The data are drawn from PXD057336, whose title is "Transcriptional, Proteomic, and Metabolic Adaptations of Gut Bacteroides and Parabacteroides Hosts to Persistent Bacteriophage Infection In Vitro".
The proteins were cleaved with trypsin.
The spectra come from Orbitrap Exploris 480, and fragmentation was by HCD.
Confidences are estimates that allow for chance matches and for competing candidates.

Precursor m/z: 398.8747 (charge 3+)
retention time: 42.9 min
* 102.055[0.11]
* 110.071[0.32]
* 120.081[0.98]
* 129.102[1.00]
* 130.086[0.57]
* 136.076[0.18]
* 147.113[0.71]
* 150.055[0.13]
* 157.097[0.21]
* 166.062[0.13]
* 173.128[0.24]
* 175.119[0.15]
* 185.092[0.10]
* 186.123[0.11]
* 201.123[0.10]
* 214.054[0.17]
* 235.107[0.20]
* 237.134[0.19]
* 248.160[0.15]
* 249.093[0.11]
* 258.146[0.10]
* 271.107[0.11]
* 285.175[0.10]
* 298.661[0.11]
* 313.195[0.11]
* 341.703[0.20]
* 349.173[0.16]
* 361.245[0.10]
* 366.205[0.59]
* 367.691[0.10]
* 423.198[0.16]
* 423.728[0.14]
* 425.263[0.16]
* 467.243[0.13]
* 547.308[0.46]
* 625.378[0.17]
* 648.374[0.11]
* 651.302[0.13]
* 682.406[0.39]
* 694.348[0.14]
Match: VHADLNT[-18.0106]LSDK
Confidence in the match: 75%
Could also be: anything else (confidence 25%)
Fragment matches:
y(1) +K: 147.11
y(3) +SD: 349.17
b(2) +VH: 237.13
b(4) +AD: 423.20
b(8)^2: 423.73
b(9)^2 +S: 467.24
y(1)-H2O: 129.10
y(1)-NH3: 130.09
imm. H: 110.07